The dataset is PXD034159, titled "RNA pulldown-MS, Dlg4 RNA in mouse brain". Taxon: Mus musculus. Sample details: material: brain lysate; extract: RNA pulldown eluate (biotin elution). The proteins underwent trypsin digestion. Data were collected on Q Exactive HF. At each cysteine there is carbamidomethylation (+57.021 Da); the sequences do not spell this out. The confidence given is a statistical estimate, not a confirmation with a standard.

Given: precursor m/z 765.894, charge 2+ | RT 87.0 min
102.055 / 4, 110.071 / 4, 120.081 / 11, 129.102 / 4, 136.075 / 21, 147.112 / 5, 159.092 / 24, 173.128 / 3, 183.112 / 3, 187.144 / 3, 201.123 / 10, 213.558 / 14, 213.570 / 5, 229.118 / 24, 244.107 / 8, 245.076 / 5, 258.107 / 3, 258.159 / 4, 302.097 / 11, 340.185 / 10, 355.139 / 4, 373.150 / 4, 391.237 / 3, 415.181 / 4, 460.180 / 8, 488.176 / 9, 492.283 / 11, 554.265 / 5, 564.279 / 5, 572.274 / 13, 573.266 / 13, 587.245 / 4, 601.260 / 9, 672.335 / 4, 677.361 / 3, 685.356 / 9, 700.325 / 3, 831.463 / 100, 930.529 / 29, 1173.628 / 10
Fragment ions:
- 147.112: y1 +K
- 391.237: y3 +MI
- 492.283: y4 +T
- 831.463: y7 +PLE
- 930.529: y8 +V
- 1173.628: y10 +GW
- 229.118: b2 +LD
- 415.181: b4 +EG
- 601.260: b5 +W
- 700.325: b6 +V
- 129.102: y1-H2O
- 201.123: a2
- 573.266: a5
- 672.335: a6
- 244.107: int GW
- 245.076: int DE
- 302.097: int DEG
- 340.185: int PLE
- 355.139: int EGW-H2O
- 373.150: int EGW
- 488.176: int DEGW
- 572.274: int PLETM
- 685.356: int PLETMI
- 102.055: Imm-E
- 159.092: Imm-W
Leading candidate: LDEGWVPLETMIK [0.99]
Monoisotopic mass: 1529.7800 Da | Cleavages seen: 8 of 12 | Protein: Lupus La protein homolog (Ssb, P32067) | Measured neutral mass: 1529.773 Da | Residues whose order the peaks leave open: L1-D2, P7-E9, M11-I12